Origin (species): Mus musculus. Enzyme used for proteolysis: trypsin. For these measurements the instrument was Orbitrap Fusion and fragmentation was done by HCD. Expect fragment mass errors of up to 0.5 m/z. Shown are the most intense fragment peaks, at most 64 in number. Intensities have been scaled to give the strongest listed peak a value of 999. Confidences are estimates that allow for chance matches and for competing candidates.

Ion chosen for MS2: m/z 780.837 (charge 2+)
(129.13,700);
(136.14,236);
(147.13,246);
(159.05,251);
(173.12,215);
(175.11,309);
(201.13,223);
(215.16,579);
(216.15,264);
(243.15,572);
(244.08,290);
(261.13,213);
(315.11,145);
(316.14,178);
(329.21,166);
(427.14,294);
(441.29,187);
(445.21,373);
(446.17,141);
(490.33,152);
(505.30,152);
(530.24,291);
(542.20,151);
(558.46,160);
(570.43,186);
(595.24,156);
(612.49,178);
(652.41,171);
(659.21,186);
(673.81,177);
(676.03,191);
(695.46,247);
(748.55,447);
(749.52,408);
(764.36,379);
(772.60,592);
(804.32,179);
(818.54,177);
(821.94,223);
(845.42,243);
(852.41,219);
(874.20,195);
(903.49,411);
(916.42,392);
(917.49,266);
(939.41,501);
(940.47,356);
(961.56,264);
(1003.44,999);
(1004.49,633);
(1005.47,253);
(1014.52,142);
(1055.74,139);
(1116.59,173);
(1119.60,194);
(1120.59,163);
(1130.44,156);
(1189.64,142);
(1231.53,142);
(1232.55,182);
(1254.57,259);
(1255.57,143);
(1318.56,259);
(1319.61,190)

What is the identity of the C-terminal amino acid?
Arginine, R.

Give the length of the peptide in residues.
The peptide has 13 residues.

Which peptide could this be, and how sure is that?
LESDISAQM[+15.9949]EYCR
Assignment confidence: 99%
Alternative assignments: none close

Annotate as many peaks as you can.
136.14  imm. Y
175.11  y1
215.16  a2
243.15  b2
261.13  y2-NH3
427.14  b4-H2O
441.29  y3
445.21  b4
446.17  b4 iso1
530.24  a5
845.42  y6
916.42  y7
917.49  y7 iso1
1003.44  y8
1004.49  y8 iso1
1116.59  y9
1231.53  y10
1318.56  y11
1319.61  y11 iso1

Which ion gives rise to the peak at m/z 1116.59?
For m/z 1116.59, the assignment is y9: the last 9 residues (ISAQMEYCR), charge 1+.

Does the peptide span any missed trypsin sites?
Zero.